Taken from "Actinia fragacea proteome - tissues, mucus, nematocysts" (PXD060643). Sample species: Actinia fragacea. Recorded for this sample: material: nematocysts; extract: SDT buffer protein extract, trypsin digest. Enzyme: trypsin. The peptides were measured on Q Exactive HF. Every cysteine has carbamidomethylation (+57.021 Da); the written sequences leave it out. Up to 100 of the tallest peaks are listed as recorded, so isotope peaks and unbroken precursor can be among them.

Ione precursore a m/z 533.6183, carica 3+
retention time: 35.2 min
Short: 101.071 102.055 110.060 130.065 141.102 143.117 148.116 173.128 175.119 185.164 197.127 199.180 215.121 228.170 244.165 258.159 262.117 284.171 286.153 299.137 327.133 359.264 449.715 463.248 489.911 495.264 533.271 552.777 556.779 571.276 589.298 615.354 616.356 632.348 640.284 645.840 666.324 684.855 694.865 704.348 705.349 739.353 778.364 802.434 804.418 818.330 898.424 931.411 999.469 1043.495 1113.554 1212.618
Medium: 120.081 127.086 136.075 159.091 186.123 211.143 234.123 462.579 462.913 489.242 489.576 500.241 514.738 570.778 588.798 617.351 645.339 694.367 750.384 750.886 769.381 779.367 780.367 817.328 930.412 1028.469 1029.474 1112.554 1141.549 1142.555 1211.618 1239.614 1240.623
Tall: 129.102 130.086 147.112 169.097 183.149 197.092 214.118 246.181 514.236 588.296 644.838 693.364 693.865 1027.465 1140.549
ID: VNPLADRTDEEIVK
Conf.: 99%
Alternatives: -
Modified residues: none
Calculated mass: 1597.8312 Da
Mass error: +1.2 ppm
Cleavages seen: 10 of 13
Protein match: Dynamin-related protein DNM1-like (LOC116298052, A0A6P8I472)
Protein positions: 401-414
Precursor neutral mass: 1597.833 Da
Cleavage: one end was not made by the enzyme
Order not shown by the fragments: R7-D9
Ion assignments: y12^2 = 693.364, y12^2 M+1 = 693.865, y1 = 147.112, y10^2 = 588.296, b2 = 214.118, y2 = 246.181, y1-H2O = 129.102, y11^2 = 644.838, b2-NH3 = 197.092, y1-NH3 = 130.086, y12^3 = 462.579, y10^2 M+1 = 588.798, y12^3 M+1 = 462.913, y11^2 M+1 = 645.339, y12^2 M+2 = 694.367, a2 = 186.123, y13^2 M+1 = 750.886, y5 = 617.351, y13^2 = 750.384, y9^2 = 552.777, y3 = 359.264, y11^2 M+2 = 645.840, y8^2 = 495.264, y12^3 M+2 = 463.248, y2-H2O = 228.170, y10^2 M+2 = 589.298, Imm-E = 102.055, y12^2 M+3 = 694.865, b2 M+1 = 215.121, y1 M+1 = 148.116, y12-NH3^2 = 684.855